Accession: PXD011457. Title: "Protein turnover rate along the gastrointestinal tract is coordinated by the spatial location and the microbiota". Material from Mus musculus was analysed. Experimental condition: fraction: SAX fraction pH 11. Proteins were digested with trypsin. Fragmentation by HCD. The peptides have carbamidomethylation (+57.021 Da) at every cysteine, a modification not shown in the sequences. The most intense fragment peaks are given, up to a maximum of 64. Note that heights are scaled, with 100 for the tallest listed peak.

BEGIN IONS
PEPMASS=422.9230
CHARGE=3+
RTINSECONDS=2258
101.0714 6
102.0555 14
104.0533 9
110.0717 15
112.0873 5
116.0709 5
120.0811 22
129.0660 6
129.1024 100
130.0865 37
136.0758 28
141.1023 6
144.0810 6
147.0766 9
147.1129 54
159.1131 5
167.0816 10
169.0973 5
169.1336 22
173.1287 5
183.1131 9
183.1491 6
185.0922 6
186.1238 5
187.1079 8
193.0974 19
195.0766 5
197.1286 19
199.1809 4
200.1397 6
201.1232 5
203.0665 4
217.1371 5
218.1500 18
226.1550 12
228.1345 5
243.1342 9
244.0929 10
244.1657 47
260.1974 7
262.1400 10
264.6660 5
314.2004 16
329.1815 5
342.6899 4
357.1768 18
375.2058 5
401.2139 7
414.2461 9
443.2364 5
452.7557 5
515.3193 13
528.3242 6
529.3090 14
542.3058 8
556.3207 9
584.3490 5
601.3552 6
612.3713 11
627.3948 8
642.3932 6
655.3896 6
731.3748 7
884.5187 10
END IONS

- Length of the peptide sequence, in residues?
  12 residues long.

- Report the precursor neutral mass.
  Taking the proton mass 1.00728 off the m/z and then multiplying by 3 gives 1265.747 Da.

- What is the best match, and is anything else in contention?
  VSARQLPPSIAK (very strong)

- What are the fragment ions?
  101.0714 → immonium Q
112.0873 → immonium R-NH3
129.1024 → y1-H2O
130.0865 → y1-NH3
147.1129 → y1
159.1131 → a2
169.0973 → b2-H2O
187.1079 → b2
200.1397 → y2-H2O
201.1232 → y2-NH3
218.1500 → y2
414.2461 → b4
443.2364 → internal-SARQ
515.3193 → y5
542.3058 → b5
584.3490 → y11^2
612.3713 → y6
627.3948 → a6
655.3896 → b6

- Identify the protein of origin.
  Ubiquinone biosynthesis monooxygenase COQ6, mitochondrial (Coq6, Q8R1S0), residues 334 to 345.

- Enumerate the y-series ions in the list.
  y1, y2, y5, y6 and y11.

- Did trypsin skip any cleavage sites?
  1, after R4.

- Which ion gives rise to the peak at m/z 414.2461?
  What appears at m/z 414.2461 is b4, namely the first 4 residues (VSAR), charge 1+.